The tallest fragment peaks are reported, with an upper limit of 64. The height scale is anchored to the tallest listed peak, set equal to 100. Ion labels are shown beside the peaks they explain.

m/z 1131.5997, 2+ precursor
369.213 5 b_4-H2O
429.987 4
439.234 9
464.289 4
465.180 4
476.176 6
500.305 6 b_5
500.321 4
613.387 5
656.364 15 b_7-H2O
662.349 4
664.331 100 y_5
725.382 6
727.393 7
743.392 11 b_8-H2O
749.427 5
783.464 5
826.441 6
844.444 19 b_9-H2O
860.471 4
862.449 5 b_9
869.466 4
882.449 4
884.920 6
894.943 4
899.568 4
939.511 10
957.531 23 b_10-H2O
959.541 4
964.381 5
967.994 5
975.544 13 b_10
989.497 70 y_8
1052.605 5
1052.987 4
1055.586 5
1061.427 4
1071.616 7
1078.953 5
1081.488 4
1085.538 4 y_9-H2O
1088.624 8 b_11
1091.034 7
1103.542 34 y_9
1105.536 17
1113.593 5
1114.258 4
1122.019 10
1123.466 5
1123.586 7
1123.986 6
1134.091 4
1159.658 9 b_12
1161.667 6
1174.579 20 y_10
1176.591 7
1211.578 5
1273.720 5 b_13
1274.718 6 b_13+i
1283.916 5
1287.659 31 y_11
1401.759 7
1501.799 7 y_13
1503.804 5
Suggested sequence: SLSVLSSSTIIANPDIPE(+57.02)AYK (35%)
Precursor neutral mass: 2261.185 Da

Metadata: Biological source: Homo sapiens. The enzyme used for digestion was trypsin.